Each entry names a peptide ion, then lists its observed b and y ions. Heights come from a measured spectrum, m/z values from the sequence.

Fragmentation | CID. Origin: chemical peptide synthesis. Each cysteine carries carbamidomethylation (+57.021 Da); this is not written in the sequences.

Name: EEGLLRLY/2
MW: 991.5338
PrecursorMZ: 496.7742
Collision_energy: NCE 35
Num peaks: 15
182.081 260 y1
259.092 60 b2
295.165 170 y2
316.114 20 b3
339.221 10 y5++
367.732 60 y6++
406.237 50 b7++
429.198 40 b4
451.266 679 y3
542.282 20 b5
564.350 999 y4
677.434 20 y5
698.383 40 b6
734.456 170 y6
811.467 80 b7

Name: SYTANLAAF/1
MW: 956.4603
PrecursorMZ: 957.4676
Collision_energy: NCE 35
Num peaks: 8
352.150 10 b3
535.287 30 y5
537.230 40 b5
606.325 20 y6
650.314 310 b6
707.372 120 y7
721.352 380 b7
792.389 999 b8

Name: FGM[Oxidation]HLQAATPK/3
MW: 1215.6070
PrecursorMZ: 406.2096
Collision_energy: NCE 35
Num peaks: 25
147.113 30 y1
205.097 120 b2
244.166 150 y2
245.099 40 b4++
301.641 70 b5++
308.177 20 y6++
345.213 100 y3
352.133 110 b3
364.719 140 y7++
365.671 170 b6++
416.250 50 y4
433.248 100 y8++
436.708 30 b8++
487.287 500 y5
489.191 210 b4
506.766 350 y9++
535.277 999 y10++
535.758 989 b10++
602.276 50 b5
615.346 150 y6
728.430 30 y7
730.334 20 b6
865.489 20 y8
872.408 10 b8
973.456 10 b9

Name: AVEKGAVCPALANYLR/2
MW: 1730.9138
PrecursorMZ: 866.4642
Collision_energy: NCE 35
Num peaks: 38
288.203 10 y2
300.155 20 b3
428.250 70 b4
451.266 40 y3
459.264 10 y8++
485.272 130 b5
539.279 30 y9++
548.795 10 b11++
556.309 120 b6
565.309 90 y4
584.313 30 b12++
588.813 20 y10++
624.332 10 y11++
636.346 160 y5
652.843 20 y12++
655.377 340 b7
716.890 490 y13++
722.866 30 b14++
749.430 70 y6
779.408 60 b15++
781.411 420 y14++
815.408 300 b8
820.468 60 y7
830.946 150 y15++
912.461 20 b9
917.520 709 y8
983.498 40 b10
1077.551 999 y9
1096.582 90 b11
1167.619 40 b12
1176.619 430 y10
1247.656 210 y11
1281.662 40 b13
1304.678 729 y12
1432.773 40 y13
1444.725 20 b14
1557.809 30 b15
1561.816 10 y14

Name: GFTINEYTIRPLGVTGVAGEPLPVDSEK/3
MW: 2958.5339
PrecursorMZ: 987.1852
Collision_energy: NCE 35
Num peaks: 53
442.740 20 y8++
478.214 30 y4
571.290 20 y11++
598.309 10 b10++
646.835 10 b11++
649.335 10 y13++
662.314 10 b6
674.336 260 y6
699.859 30 y14++
703.377 30 b12++
749.393 20 y15++
777.904 40 y16++
781.422 90 b14++
787.420 30 y7
825.378 40 b7
831.946 70 b15++
834.446 20 y17++
860.457 60 b16++
882.973 460 y18++
884.472 999 y8
909.991 400 b17++
926.425 30 b8
945.510 699 b18++
961.023 490 y19++
974.020 130 b19++
1013.515 90 y9
1017.565 100 y20++
1038.542 679 b20++
1039.510 270 b9
1068.089 180 y21++
1070.536 739 y10
1087.068 160 b21++
1141.573 370 y11
1143.610 400 b22++
1149.621 210 y22++
1192.136 20 b23++
1195.611 330 b10
1214.142 40 y23++
1240.642 40 y12
1241.671 110 b24++
1271.163 240 y24++
1292.663 20 b11
1297.663 80 y13
1299.184 80 b25++
1327.705 50 y25++
1342.700 20 b26++
1378.229 10 y26++
1398.711 50 y14
1405.747 40 b12
1407.221 50 b27++
1554.801 20 y16
1561.837 50 b14
1667.885 10 y17

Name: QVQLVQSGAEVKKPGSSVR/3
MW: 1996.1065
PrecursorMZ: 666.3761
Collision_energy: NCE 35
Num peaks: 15
228.134 26 b2
365.714 53 y7++
429.761 26 y8++
479.296 105 y9++
568.345 53 b5
579.336 53 y11++
602.326 237 y6
607.846 131 y12++
634.354 158 b12++
651.362 473 y13++
715.392 999 y14++
730.421 53 y7
764.926 762 y15++
821.468 421 y16++
885.497 762 y17++